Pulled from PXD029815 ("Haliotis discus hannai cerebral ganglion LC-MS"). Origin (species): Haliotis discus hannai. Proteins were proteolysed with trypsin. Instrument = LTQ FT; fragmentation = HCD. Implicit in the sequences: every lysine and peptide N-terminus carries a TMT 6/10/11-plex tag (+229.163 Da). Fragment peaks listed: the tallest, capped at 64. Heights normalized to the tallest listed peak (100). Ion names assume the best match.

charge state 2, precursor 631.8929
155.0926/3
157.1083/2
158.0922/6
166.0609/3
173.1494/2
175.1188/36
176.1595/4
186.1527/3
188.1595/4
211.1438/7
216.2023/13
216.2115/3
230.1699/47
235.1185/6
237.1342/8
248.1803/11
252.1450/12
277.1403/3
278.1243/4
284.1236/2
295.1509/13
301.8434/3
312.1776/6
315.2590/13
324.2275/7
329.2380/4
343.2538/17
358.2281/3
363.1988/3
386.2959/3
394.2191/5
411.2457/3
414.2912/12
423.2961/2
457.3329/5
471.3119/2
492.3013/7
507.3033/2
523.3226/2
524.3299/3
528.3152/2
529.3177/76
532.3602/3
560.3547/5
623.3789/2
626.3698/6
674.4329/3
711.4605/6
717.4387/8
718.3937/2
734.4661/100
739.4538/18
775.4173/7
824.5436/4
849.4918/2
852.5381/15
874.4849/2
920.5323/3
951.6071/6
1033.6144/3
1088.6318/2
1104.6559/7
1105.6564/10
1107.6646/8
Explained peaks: 734.47 is y6, 529.32 is b3, 230.17 is whole tag, 175.12 is y1, 739.45 is b5, 343.25 is b1, 852.54 is b6, 295.15 is y2-17, 315.26 is a1, 414.29 is b2, 717.44 is y6-17, 237.13 is internal VH, 324.23 is internal PLI, 211.14 is internal PL, 312.18 is y2, 951.61 is b7, 158.09 is y1-17, 626.37 is b4, 711.46 is a5, 394.22 is y3-17, 560.35 is internal PLIVH, 824.54 is a6, 920.53 is y8, 411.25 is y3, 386.30 is a2, 524.33 is y4, 423.30 is internal PLIV, 157.11 is y1-18, 623.38 is parent-17^2, 849.49 is y7, 507.30 is y4-17, 284.12 is internal ADP
Rank 1: LADPLIVHR
Match confidence: 0.99
Competing matches: none close
Chemical formula: C55[13C]4H100N15[15N]O14
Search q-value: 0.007
Source protein: Hemocyanin type 1 (A0A7R6RYX0)
Measured neutral mass: 1261.771 Da